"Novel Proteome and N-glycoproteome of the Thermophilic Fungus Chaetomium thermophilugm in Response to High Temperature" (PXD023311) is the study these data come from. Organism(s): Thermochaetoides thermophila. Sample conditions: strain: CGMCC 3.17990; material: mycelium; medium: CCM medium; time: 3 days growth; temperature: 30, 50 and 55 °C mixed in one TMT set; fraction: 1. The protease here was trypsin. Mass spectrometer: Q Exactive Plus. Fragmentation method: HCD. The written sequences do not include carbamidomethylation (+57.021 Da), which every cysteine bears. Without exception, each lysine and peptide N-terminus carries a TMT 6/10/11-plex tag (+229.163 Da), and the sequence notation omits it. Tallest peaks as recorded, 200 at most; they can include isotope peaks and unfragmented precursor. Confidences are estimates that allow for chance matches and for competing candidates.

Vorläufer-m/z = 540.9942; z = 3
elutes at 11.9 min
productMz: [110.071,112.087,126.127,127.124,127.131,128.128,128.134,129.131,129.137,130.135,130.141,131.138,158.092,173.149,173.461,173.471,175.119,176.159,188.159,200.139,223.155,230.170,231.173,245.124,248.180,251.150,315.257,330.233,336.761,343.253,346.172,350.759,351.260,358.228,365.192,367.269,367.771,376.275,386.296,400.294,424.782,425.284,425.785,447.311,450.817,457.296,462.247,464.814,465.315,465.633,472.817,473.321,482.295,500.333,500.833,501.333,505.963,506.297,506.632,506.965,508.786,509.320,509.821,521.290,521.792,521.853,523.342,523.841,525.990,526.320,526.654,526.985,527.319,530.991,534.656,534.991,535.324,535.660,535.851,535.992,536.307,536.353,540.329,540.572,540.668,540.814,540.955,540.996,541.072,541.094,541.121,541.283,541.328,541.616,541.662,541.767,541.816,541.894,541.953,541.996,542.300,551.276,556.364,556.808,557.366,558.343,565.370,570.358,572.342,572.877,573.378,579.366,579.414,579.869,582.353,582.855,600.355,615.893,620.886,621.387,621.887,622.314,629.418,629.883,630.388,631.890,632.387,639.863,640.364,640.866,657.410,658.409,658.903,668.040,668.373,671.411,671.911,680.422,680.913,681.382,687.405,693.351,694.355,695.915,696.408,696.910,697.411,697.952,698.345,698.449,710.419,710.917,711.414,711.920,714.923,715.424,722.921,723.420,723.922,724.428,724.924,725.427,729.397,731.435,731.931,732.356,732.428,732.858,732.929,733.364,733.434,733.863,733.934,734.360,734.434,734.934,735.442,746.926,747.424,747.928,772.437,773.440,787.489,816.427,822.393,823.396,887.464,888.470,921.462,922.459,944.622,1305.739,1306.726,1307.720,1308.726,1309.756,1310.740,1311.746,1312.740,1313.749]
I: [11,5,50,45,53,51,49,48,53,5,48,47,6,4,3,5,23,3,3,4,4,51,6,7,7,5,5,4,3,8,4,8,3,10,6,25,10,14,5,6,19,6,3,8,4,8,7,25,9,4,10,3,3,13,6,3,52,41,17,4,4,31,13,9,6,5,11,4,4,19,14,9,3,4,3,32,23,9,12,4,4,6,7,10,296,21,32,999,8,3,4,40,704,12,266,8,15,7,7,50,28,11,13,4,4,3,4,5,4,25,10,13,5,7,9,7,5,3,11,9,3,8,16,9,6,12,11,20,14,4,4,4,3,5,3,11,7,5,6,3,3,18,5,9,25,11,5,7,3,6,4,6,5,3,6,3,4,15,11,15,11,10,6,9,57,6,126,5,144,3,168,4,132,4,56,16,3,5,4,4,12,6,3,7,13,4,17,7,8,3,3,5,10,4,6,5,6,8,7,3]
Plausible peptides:
* IKVEAASTTSR [0.99]
Mass error: -0.3 ppm | Share of listed intensity explained: 38% | Precursor neutral mass: 1619.961 Da | Order not fixed by the main ion series: T8-S10
Fragment ions: 112.087 -> immonium R-NH3, 126.127 -> reporter ion, 127.124 -> reporter ion, 127.131 -> reporter ion, 128.128 -> reporter ion, 128.134 -> reporter ion, 129.131 -> reporter ion, 129.137 -> reporter ion, 130.135 -> reporter ion, 130.141 -> reporter ion, 131.138 -> reporter ion, 158.092 -> y1-NH3, 175.119 -> y1, 230.170 -> whole tag, 231.173 -> whole tag isotope, 245.124 -> y2-NH3, 315.257 -> a1, 343.253 -> b1, 346.172 -> y3-NH3, 350.759 -> b2++, 351.260 -> b2++ isotope, 400.294 -> b3++, 464.814 -> b4++, 465.315 -> b4++ isotope, 500.333 -> b5++, 500.833 -> b5++ isotope, 501.333 -> b5++ 2nd isotope, 534.991 -> precursor-H2O+++, 535.324 -> precursor-H2O+++ isotope, 535.660 -> precursor-H2O+++ 2nd isotope, 535.851 -> b6++, 535.992 -> precursor-H2O+++ 3rd isotope, 536.353 -> b6++ isotope, 540.996 -> precursor+++, 551.276 -> y5, 570.358 -> b7-H2O++, 579.366 -> b7++, 579.869 -> b7++ isotope, 620.886 -> b8-H2O++, 621.387 -> b8-H2O++ isotope, 621.887 -> b8-H2O++ 2nd isotope, 622.314 -> y6, 639.863 -> y10++, 640.364 -> y10++ isotope, 640.866 -> y10++ 2nd isotope, 671.411 -> b9-H2O++, 671.911 -> b9-H2O++ isotope, 693.351 -> y7, 694.355 -> y7 isotope, 714.923 -> b10-H2O++, 715.424 -> b10-H2O++ isotope, 822.393 -> y8, 823.396 -> y8 isotope, 921.462 -> y9, 922.459 -> y9 isotope